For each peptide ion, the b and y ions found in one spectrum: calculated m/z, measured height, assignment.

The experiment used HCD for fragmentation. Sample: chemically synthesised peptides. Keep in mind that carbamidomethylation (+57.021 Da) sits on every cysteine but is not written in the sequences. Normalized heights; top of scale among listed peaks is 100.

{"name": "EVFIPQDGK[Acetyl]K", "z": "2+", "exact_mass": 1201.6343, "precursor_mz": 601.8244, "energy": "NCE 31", "mz_array": [714.3781, 229.1183, 376.1867, 974.5306, 489.2668, 827.4622, 374.2398, 617.3253, 317.2183], "intensity_array": [100, 25, 20, 10, 8, 8, 7, 3, 2], "ion": ["y6", "b2", "b3", "y8", "y4", "y7", "y3", "y5", "y2"]}

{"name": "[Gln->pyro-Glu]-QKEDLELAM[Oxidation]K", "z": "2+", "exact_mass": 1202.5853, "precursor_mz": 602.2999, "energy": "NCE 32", "mz_array": [147.1128, 240.1343, 607.3120, 365.1853, 294.1482, 484.2038, 369.1768, 478.2694, 835.4230, 964.4656, 720.3961, 726.3304, 839.4146], "intensity_array": [100, 70, 35, 30, 29, 28, 27, 26, 24, 24, 23, 16, 16], "ion": ["y1", "b2", "y5", "y3", "y2", "b4", "b3", "y4", "y7", "y8", "y6", "b6", "b7"]}

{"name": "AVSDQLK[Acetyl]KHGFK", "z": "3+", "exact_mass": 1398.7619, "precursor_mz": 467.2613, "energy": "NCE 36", "mz_array": [615.3355, 488.2616, 147.1128, 786.4621, 171.1128, 899.5461, 616.3566, 351.2027, 294.1812, 571.8195, 393.7347, 514.3060, 258.1448], "intensity_array": [100, 96, 94, 91, 67, 64, 63, 61, 34, 28, 11, 11, 8], "ion": ["y10²⁺", "y4", "y1", "y6", "b2", "y7", "y5", "y3", "y2", "y9²⁺", "y6²⁺", "y8²⁺", "b3"]}

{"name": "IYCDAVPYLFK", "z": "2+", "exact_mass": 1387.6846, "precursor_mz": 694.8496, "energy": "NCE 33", "mz_array": [667.3813, 1112.5444, 294.1812, 277.1547, 952.5139, 407.2653, 766.4498, 837.4869, 147.1128, 437.1853, 556.7759, 570.3286, 819.3705, 1275.6078, 552.2123, 623.2494, 638.3076, 722.3178, 1095.5179], "intensity_array": [100, 24, 23, 22, 21, 15, 13, 13, 8, 5, 4, 4, 3, 3, 2, 2, 1, 1, 1], "ion": ["y5", "y9", "y2", "b2", "y8", "y3", "y6", "y7", "y1", "b3", "y9²⁺", "y4", "b7", "y10", "b4", "b5", "y10²⁺", "b6", "b9"]}